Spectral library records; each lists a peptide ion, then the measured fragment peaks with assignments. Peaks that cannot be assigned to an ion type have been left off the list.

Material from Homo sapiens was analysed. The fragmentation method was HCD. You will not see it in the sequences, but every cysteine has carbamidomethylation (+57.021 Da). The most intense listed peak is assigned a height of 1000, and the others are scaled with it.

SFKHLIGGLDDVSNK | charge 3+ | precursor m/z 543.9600
-----
110.072: 118 "imm. H"
120.081: 204 "imm. F"
129.103: 599 "y1-H2O"
130.087: 110 "y1-NH3"
143.119: 105 "internal IG-CO"
147.113: 187 "y1"
171.113: 75 "internal IG"
187.108: 62 "internal VS"
207.114: 649 "a2"
223.156: 73 "internal HL-CO"
228.135: 71 "internal IGG"
231.062: 51 "internal DD"
235.109: 78 "b2"
244.130: 91 "y2-NH3"
250.634: 49 "b4²⁺"
251.152: 183 "internal HL"
261.157: 220 "y2"
307.178: 129 "b5²⁺"
330.133: 62 "internal DDV"
330.178: 45 "y3-H2O"
331.161: 58 "y3-NH3"
343.163: 70 "internal GGLD"
348.189: 506 "y3"
363.720: 74 "b6²⁺"
379.246: 87 "internal KHL"
420.741: 75 "b8²⁺"
447.258: 352 "y4"
477.285: 44 "b9²⁺"
482.253: 553 "b4-H2O"
492.332: 101 "internal KHLI"
500.264: 304 "b4"
534.798: 97 "b10²⁺"
562.286: 317 "y5"
585.355: 139 "a5"
592.312: 191 "b11²⁺"
613.348: 792 "b5"
634.341: 68 "y12²⁺"
677.313: 661 "y6"
726.432: 146 "b6"
783.451: 46 "b7"
790.394: 77 "y7"
840.478: 188 "b8"
847.418: 164 "y8"
886.425: 64 "y9-H2O"
904.442: 1000 "y9"
1017.526: 123 "y10"
1130.611: 58 "y11"
1183.615: 54 "b11"
-----
ID confidence: 99%

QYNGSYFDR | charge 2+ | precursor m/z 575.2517
-----
120.081: 157 "imm. F"
136.076: 1000 "imm. Y"
158.092: 104 "y1-NH3"
175.118: 890 "y1"
264.135: 219 "a2"
274.120: 112 "b2-H2O"
290.146: 122 "y2"
389.146: 150 "b3-NH3"
437.213: 628 "y3"
566.249: 845 "precursor-H2O²⁺"
600.276: 498 "y4"
744.334: 901 "y6"
858.376: 886 "y7"
1021.436: 168 "y8"
-----
ID confidence: 99%